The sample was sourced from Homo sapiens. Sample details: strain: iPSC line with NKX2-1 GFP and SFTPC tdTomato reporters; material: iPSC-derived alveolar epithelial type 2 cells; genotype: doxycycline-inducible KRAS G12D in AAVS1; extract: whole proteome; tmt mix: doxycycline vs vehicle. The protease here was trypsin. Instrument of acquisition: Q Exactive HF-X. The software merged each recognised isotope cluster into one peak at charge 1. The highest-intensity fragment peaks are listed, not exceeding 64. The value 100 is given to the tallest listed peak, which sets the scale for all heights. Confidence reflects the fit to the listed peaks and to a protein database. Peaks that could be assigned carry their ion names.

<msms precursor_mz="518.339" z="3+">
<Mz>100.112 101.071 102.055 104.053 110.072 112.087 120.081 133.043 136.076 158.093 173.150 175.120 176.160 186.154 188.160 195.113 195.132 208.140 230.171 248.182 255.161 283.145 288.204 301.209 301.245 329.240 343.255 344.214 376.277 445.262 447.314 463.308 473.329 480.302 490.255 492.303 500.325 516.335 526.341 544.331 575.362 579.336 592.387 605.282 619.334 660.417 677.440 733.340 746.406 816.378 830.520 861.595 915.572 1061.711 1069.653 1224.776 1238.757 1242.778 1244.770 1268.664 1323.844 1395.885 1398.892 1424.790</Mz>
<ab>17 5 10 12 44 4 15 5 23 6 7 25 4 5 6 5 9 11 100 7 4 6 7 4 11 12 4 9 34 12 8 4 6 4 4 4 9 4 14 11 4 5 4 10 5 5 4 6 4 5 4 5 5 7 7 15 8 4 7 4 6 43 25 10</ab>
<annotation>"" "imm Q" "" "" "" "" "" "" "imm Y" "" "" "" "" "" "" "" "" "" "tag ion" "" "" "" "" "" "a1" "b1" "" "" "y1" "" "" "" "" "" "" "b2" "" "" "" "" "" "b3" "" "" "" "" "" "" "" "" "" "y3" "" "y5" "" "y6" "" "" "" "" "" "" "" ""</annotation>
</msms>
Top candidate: (+229.16)-VYSIQK(+229.16)K(+229.16)
Reliability: 95%
Modified residues: a TMT 6/10/11-plex tag on the N-terminus, a TMT 6/10/11-plex tag on K6 and a TMT 6/10/11-plex tag on K7
Molecular formula: C64[13C]12H128N13[15N]3O17
Explained intensity: 32%
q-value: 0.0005
Protein: Chromatin assembly factor 1 subunit B (CHAF1B, Q13112)
Protein's organism: Homo sapiens
Measured neutral mass: 1551.995 Da